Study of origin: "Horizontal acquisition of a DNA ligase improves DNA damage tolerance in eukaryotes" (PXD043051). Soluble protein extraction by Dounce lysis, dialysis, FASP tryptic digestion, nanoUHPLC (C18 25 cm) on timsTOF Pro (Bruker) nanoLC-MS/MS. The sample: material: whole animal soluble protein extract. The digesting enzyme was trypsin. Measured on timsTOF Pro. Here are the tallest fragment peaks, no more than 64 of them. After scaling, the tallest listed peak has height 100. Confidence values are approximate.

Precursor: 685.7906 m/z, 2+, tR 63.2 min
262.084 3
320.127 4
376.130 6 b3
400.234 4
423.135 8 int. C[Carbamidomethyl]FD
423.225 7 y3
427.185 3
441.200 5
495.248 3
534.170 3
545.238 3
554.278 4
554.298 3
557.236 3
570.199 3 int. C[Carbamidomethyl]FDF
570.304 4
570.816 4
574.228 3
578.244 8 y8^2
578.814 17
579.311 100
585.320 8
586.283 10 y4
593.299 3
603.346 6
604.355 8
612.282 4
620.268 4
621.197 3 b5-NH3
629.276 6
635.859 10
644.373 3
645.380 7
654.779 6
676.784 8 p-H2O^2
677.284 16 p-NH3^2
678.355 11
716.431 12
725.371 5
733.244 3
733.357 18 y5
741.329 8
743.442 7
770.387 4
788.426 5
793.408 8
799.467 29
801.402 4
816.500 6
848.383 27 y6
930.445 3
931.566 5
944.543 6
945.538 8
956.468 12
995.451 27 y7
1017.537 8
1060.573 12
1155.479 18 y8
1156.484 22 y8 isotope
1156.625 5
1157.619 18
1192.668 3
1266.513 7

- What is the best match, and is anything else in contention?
    NTC[Carbamidomethyl]FDFYFEK (99%)
Another precursor seems to contribute: VLPDEVLNTLQK/2 at m/z 684.89, with b5 554.28, y5 603.35, y6 716.43, y8 944.54, y10 1156.63